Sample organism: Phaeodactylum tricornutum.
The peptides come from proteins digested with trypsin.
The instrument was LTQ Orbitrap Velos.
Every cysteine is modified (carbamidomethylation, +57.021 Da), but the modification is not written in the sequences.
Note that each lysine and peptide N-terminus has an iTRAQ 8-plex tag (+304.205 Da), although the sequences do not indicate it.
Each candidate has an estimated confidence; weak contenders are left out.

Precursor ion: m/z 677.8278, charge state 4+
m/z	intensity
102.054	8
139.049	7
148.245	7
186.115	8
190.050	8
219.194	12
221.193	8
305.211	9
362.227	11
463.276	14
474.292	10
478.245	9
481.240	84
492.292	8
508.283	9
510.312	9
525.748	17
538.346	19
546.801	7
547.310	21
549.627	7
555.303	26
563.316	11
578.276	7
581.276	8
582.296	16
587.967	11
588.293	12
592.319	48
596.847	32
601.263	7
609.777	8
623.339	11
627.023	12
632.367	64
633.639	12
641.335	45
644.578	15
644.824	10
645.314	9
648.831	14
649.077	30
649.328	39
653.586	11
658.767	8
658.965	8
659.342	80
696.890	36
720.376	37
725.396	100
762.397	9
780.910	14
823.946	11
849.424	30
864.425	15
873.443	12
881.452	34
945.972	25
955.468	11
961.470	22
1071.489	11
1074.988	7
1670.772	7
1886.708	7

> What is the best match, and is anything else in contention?
GTEQEDS[Phospho]QGEAVDRGNLSK, probability 99%

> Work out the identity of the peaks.
102.054: imm E, 305.211: tag ion, 362.227: b1+, 463.276: b2+, 538.346: y2+, 547.310: y7++, 582.296: y13+++, 592.319: b3+, 596.847: y8++, 632.367: y9++, 696.890: y10++, 720.376: b4+, 725.396: y11++, 780.910: y12-NH3++, 823.946: y13-H3PO4++, 849.424: b5+, 864.425: y13-NH3++, 881.452: y14-H3PO4++, 945.972: y15-H3PO4++

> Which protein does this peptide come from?
Uncharacterized protein (PHATRDRAFT_48982, B7G937), residues 712 to 730.

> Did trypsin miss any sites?
n = 1; after R14.